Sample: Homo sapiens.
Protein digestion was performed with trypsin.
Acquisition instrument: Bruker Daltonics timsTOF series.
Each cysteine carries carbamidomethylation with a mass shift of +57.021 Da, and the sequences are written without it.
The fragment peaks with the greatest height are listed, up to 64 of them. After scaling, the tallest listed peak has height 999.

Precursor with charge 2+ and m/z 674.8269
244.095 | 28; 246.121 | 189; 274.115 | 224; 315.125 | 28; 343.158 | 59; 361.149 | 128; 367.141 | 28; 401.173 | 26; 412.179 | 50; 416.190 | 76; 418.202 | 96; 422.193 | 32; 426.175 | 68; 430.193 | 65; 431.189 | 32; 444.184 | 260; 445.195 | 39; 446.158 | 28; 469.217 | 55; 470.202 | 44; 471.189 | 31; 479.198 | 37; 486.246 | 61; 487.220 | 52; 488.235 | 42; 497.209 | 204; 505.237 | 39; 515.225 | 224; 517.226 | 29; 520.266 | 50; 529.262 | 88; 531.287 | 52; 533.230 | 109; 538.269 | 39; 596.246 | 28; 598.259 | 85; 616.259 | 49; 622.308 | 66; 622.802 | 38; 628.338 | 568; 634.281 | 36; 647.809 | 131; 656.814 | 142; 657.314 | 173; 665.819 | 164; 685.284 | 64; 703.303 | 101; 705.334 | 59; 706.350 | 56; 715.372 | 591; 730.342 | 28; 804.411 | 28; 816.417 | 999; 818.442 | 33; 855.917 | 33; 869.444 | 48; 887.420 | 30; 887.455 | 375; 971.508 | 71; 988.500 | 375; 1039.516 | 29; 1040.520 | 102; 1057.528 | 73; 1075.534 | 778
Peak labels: {"a2": 246.121, "b2": 274.115, "b3": 361.149, "y4-NH3": 401.173, "y4": 418.202, "b4-H2O": 444.184, "y10-NH3^2": 486.246, "a5": 505.237, "b5-H2O": 515.225, "y11-H2O^2": 529.262, "y5": 531.287, "b5": 533.230, "y11^2": 538.269, "y12-H2O^2": 622.308, "y12-NH3^2": 622.802, "y6": 628.338, "b6": 634.281, "prec-H2O^2": 665.819, "b7-H2O": 703.303, "y7": 715.372, "y8": 816.417, "y9-H2O": 869.444, "y9": 887.455, "y10": 988.500, "y11-H2O": 1057.528, "y11": 1075.534}
Plausible peptides:
- SWSTATSPLGGER (99%)
Modified residues: none | Formula: C57H89N17O21 | Precursor mass error: -2.0 ppm | Intensity explained: 72% | Bond coverage: 8 of 12 | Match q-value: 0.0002 | Taxon: Homo sapiens | Order not shown by the fragments: S1-W2, G10-R13